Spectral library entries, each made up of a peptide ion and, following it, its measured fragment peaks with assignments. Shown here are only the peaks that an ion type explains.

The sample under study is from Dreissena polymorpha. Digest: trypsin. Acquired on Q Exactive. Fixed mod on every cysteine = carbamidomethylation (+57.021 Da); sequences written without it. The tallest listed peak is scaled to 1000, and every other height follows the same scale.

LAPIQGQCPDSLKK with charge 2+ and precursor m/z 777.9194
mz:685.858 int:1000 y12++
mz:183.149 int:937 internal-PI-CO
mz:1032.512 int:780 y9+
mz:129.102 int:596 y1-H2O+
mz:1143.547 int:512 y10-NH3+
mz:687.405 int:388 y6+
mz:339.202 int:363 internal-PIQ
mz:211.144 int:358 internal-PI
mz:1160.575 int:339 y10+
mz:147.113 int:329 y1+
mz:572.280 int:251 y10-NH3++
mz:475.323 int:234 y4+
mz:847.432 int:226 y7+
mz:282.180 int:190 b3+
mz:1370.708 int:189 y12+
mz:571.784 int:146 y10-H2O++
mz:275.207 int:141 y2+
mz:580.790 int:133 y10++
mz:157.133 int:128 a2+
mz:721.373 int:124 y13++
mz:1273.646 int:121 y11+
mz:130.086 int:113 y1-NH3+
mz:677.346 int:110 y12-NH3++
mz:684.311 int:97 internal-PIQGQC
mz:1142.556 int:88 y10-H2O+
mz:185.128 int:83 b2+
mz:541.298 int:80 internal-PDSLK
mz:958.456 int:77 y8-NH3+
mz:1015.492 int:42 y9-NH3+
mz:169.096 int:40 internal-AP
mz:637.334 int:40 y11++
mz:975.485 int:36 y8+
mz:242.149 int:35 internal-IQ
mz:314.146 int:31 internal-QGQ
Confidence: 0.99

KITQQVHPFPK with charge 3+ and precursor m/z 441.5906
mz:129.102 int:1000 y1-H2O+
mz:110.072 int:556 immonium H
mz:244.165 int:511 y2+
mz:488.287 int:238 y4+
mz:147.113 int:183 y1+
mz:120.081 int:131 immonium F
mz:101.071 int:114 immonium Q
mz:226.155 int:110 y2-H2O+
mz:130.086 int:106 y1-NH3+
mz:852.470 int:82 y7+
mz:391.233 int:74 y3+
mz:625.343 int:69 y5+
mz:358.170 int:64 internal-TQQ
mz:541.291 int:63 y9++
mz:418.241 int:63 b7++
mz:698.421 int:60 b6+
mz:493.249 int:35 internal-QQVH
mz:724.411 int:32 y6+
Confidence: 0.99

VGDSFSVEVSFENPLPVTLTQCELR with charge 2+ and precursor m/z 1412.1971
mz:1216.634 int:1000 y10+
mz:1426.769 int:858 y12+
mz:1903.968 int:413 y16+
mz:1540.817 int:388 y13+
mz:1669.852 int:242 y14+
mz:1020.515 int:228 y8+
mz:806.381 int:198 y6+
mz:1816.932 int:192 y15+
mz:2132.058 int:149 y18+
mz:2003.049 int:141 y17+
mz:821.362 int:108 b8+
mz:919.473 int:94 y7+
mz:705.327 int:91 y5+
mz:920.444 int:87 b9+
mz:803.361 int:84 b8-H2O+
mz:288.202 int:83 y2+
mz:577.273 int:78 y4+
mz:575.243 int:75 b6-H2O+
mz:1329.715 int:65 y11+
mz:359.155 int:58 b4+
mz:1199.604 int:50 y10-NH3+
mz:2115.060 int:48 y18-NH3+
mz:1886.917 int:45 b18-H2O+
mz:902.426 int:32 b9-H2O+
mz:235.107 int:31 internal-SF
mz:1523.792 int:31 y13-NH3+
mz:674.314 int:29 b7-H2O+
mz:488.211 int:29 b5-H2O+
mz:506.224 int:29 b5+
mz:1651.821 int:28 y14-H2O+
mz:2114.033 int:27 y18-H2O+
mz:229.118 int:25 internal-VE
mz:1119.570 int:25 y9+
mz:593.257 int:24 b6+
mz:207.112 int:24 internal-SF-CO
mz:2231.111 int:24 y19+
Confidence: 0.99

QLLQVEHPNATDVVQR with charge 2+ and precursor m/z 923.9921
mz:999.521 int:1000 y9+
mz:915.486 int:440 precursor-NH3++
mz:1136.583 int:341 y10+
mz:1265.622 int:301 y11+
mz:242.149 int:250 b2+
mz:501.313 int:247 y4+
mz:175.119 int:181 y1+
mz:1364.690 int:149 y12+
mz:355.235 int:147 b3+
mz:466.264 int:129 b4-NH3+
mz:214.154 int:110 a2+
mz:831.434 int:101 b7-NH3+
mz:565.335 int:89 b5-NH3+
mz:338.206 int:85 b3-NH3+
mz:848.460 int:74 b7+
mz:465.281 int:68 b4-H2O+
mz:717.386 int:45 y6+
mz:483.291 int:45 b4+
mz:568.790 int:40 y10++
mz:788.424 int:40 y7+
mz:682.849 int:38 y12++
mz:738.358 int:36 y13-NH3++
mz:885.437 int:33 y8-NH3+
mz:1118.573 int:32 y10-H2O+
mz:1329.647 int:32 b12-NH3+
mz:737.876 int:31 y13-H2O++
mz:224.140 int:31 b2-H2O+
mz:1492.740 int:30 y13+
mz:559.787 int:29 y10-H2O++
mz:337.222 int:29 b3-H2O+
mz:1605.831 int:29 y14+
mz:693.390 int:28 b6-H2O+
mz:470.260 int:27 internal-LQVE
Confidence: 0.99

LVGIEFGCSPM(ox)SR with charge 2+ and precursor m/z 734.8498
mz:185.165 int:1000 a2+
mz:1022.434 int:880 y9-CH4SO+
mz:270.181 int:879 b3+
mz:893.393 int:678 y8-CH4SO+
mz:810.322 int:613 y7+
mz:1192.540 int:581 y11-CH4SO+
mz:213.160 int:564 b2+
mz:1086.432 int:557 y9+
mz:957.390 int:549 y8+
mz:746.325 int:509 y7-CH4SO+
mz:143.118 int:483 internal-GI-CO
mz:120.081 int:383 immonium F
mz:1256.535 int:313 y11+
mz:171.112 int:311 internal-GI
mz:175.119 int:283 y1+
mz:506.240 int:275 y4+
mz:355.269 int:232 a4+
mz:300.154 int:209 internal-GIE
mz:593.266 int:192 y5+
mz:753.296 int:152 y6+
mz:133.043 int:123 immonium C(cam)
mz:243.134 int:118 internal-IE
mz:689.304 int:116 y6-CH4SO+
mz:529.270 int:108 y5-CH4SO+
mz:215.139 int:94 internal-IE-CO
mz:442.240 int:93 y4-CH4SO+
mz:102.055 int:91 immonium E
mz:399.223 int:76 internal-VGIE
mz:262.151 int:63 y2+
mz:1068.420 int:41 y9-H2O+
mz:158.092 int:39 y1-NH3+
mz:1135.517 int:38 y10-CH4SO+
mz:383.263 int:37 b4+
Confidence: 0.99